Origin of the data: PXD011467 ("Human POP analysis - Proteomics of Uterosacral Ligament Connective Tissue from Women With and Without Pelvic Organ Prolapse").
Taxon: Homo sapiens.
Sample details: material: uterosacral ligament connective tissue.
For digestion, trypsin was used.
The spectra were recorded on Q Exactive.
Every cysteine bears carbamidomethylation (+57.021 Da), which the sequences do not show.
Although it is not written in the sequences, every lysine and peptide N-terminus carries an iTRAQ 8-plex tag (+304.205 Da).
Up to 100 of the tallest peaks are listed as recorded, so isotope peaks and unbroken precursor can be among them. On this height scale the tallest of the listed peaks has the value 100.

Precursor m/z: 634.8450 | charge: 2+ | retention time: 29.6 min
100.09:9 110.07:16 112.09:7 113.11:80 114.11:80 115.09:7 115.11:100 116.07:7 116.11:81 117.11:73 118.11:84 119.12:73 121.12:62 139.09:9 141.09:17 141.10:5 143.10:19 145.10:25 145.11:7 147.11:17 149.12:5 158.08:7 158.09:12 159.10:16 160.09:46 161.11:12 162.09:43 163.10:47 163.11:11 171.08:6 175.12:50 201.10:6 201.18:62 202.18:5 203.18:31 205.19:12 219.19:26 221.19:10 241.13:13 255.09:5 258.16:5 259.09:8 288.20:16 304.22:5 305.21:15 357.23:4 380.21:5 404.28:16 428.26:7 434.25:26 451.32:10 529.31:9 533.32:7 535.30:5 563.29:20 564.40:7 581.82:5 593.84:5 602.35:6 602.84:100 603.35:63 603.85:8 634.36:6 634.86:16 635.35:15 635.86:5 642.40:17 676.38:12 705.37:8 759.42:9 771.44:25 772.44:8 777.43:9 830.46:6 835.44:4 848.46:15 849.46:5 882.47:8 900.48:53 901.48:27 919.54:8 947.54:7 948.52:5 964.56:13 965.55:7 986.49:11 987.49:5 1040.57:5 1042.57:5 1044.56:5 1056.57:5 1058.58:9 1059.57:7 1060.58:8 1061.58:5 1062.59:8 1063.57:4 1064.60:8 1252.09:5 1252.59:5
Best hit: EELTAVM[Oxidation]R (99%)
Modifications: oxidation on M7; Stretches of unproven order: none
Fragment annotation: 112.09: immonium R-NH3 | 113.11: tag reporter | 114.11: tag reporter | 115.11: tag reporter | 116.11: tag reporter | 117.11: tag reporter | 118.11: tag reporter | 119.12: tag reporter | 121.12: tag reporter | 158.09: y1-NH3 | 175.12: y1 | 258.16: y2-CH4SO | 357.23: y3-CH4SO | 428.26: y4-CH4SO | 434.25: b1 | 529.31: y5-CH4SO | 535.30: a2 | 563.29: b2 | 602.84: p-CH4SO 2+ | 603.35: p-CH4SO 2+ M+1 | 603.85: p-CH4SO 2+ M+2 | 642.40: y6-CH4SO | 676.38: b3 | 759.42: b4-H2O | 771.44: y7-CH4SO | 772.44: y7-CH4SO M+1 | 777.43: b4 | 830.46: b5-H2O | 835.44: y7 | 848.46: b5 | 849.46: b5 M+1 | 919.54: a6 | 947.54: b6